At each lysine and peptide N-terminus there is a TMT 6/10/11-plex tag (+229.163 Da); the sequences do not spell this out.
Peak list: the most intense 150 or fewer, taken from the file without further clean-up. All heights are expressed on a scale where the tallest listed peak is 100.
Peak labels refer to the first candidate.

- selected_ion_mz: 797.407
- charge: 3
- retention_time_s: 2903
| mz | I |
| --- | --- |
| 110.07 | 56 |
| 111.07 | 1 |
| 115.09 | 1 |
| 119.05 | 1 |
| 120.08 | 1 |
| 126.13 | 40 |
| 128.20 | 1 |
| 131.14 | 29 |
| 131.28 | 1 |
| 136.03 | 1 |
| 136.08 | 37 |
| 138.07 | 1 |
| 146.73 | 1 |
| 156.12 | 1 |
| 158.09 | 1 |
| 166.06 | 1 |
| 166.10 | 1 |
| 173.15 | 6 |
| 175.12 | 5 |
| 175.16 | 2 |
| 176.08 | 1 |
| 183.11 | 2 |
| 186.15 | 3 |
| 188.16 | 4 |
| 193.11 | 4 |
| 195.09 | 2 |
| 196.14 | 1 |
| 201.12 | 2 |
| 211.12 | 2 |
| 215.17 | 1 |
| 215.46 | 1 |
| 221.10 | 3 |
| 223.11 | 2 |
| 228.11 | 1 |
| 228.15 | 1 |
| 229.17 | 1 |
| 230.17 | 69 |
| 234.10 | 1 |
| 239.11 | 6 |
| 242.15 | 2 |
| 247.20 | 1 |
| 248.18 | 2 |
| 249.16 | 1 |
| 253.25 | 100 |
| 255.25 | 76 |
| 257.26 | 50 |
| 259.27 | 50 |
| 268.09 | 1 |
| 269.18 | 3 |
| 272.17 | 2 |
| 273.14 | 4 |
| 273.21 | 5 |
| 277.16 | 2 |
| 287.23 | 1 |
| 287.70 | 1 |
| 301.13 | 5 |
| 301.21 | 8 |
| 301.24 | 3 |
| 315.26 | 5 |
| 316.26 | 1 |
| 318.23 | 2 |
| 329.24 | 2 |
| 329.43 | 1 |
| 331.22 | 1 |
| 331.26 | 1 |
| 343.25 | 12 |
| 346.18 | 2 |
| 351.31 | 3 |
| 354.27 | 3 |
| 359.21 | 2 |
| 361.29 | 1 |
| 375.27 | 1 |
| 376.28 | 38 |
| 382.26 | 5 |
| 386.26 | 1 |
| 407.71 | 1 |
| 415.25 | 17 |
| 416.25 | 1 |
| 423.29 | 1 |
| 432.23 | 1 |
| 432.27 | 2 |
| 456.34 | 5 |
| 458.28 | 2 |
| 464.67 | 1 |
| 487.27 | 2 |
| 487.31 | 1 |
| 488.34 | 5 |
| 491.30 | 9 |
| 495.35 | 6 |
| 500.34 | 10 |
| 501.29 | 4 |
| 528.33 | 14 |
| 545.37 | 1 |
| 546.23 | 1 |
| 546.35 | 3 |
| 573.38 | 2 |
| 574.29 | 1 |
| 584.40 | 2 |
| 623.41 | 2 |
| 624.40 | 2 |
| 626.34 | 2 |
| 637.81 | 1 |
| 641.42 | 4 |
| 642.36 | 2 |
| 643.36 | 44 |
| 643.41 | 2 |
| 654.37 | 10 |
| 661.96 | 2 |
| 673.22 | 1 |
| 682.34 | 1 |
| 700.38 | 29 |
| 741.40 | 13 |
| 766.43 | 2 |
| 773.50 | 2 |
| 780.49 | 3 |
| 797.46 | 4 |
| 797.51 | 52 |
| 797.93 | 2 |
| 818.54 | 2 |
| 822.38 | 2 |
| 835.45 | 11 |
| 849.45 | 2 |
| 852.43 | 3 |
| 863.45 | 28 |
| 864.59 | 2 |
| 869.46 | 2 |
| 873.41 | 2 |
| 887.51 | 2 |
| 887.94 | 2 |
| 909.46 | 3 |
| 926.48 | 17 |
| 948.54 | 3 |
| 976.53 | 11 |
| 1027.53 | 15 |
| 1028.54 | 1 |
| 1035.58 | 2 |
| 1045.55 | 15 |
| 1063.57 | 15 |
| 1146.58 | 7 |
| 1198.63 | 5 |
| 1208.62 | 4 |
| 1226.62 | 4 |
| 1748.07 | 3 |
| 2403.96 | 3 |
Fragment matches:
376.28 y1
491.30 y2
654.37 y3
741.40 y4
869.46 y5
926.48 y6
1027.53 y7
301.21 b1
415.25 b2
528.33 b3
643.36 b4
700.38 b5
863.45 b6
976.53 b7
1063.57 b8
1226.62 b9
682.34 b10 2+
852.43 y5-NH3
1146.58 y8-H2O
626.34 b4-NH3
1045.55 b8-H2O
1208.62 b9-H2O
273.21 a1
500.34 a3
835.45 a6
948.54 a7
1198.63 a9
183.11 internal LS-H2O
201.12 internal LS
211.12 internal HT-CO
239.11 internal HT
249.16 internal YL-CO
273.14 internal YH-CO
277.16 internal YL
301.13 internal YH
110.07 H immonium
136.08 Y immonium
230.17 cleaved tag
126.13 tag reporter
131.14 tag reporter
111.07 H immonium isotope
416.25 b2 isotope
1028.54 y7 isotope
Top hit: ANLN[+0.9840]GYLSYHTGQSYDK - 0.99
Modifications: deamidation on N4
Monoisotopic mass: 2389.1956 Da
Share of listed intensity explained: 53%
Backbone bonds with an ion: 16 of 16
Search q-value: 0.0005
Protein: ATP-dependent Clp protease proteolytic subunit (KIW84_064407, A0A9D5AB12)
Protein's organism: Pisum sativum
Observed mass: 2389.199 Da
Order taken from the database: none

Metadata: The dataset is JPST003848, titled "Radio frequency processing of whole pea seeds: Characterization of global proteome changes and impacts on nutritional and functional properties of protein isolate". Derived from Lathyrus oleraceus subsp. oleraceus. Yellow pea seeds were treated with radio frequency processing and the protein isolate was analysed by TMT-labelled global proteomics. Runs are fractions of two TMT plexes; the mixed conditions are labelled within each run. Enzyme: trypsin. Note that the instrument was Q Exactive.